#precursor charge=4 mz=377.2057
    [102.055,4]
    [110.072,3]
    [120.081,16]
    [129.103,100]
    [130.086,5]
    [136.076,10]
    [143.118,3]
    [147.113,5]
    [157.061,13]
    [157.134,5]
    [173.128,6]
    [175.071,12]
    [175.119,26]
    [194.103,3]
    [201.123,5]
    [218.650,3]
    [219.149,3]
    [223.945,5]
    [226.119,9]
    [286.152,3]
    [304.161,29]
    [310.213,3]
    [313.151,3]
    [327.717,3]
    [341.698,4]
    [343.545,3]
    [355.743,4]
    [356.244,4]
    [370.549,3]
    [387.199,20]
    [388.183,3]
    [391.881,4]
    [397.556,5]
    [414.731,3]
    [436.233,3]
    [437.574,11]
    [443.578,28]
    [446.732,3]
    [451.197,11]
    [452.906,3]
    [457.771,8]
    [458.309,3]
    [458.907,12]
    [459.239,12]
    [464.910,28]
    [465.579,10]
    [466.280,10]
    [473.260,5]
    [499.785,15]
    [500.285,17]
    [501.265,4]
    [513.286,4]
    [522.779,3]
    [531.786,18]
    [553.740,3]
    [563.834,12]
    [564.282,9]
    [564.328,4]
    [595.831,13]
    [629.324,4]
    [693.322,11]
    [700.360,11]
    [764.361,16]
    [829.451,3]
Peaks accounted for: [(175.119, "y1"), (304.161, "y2"), (451.197, "y3"), (564.282, "y4"), (693.322, "y5"), (764.361, "y6"), (446.732, "y7²⁺"), (531.786, "y9²⁺"), (595.831, "y10²⁺"), (397.556, "y10³⁺"), (464.910, "y12³⁺"), (201.123, "b2"), (501.265, "b5"), (286.152, "y2-H2O"), (387.199, "y3-CH4SO"), (500.285, "y4-CH4SO"), (629.324, "y5-CH4SO"), (700.360, "y6-CH4SO"), (414.731, "y7-CH4SO²⁺"), (499.785, "y9-CH4SO²⁺"), (522.779, "y9-H2O²⁺"), (563.834, "y10-CH4SO²⁺"), (173.128, "a2"), (388.183, "int SDKG"), (102.055, "E immonium")]
Top candidate: LSDKGLKAELM(+15.99)ER
ID confidence: 99%
Elemental formula: C63H112N18O22S | Calculated mass: 1504.7919 Da | Precursor error: +1.2 ppm | Intensity explained: 45% | Taxon: Homo sapiens | Measured neutral mass: 1504.794 Da | Order not fixed by the main ion series: none

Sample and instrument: The analysed material came from Homo sapiens. Experimental condition: strain: K562; material: nuclear fraction; extract: total protein; method: nanoLC-MS/MS Q Exactive Plus, data-dependent; fraction: unfractionated. Protease for the digest: trypsin. Spectra were acquired by HCD fragmentation.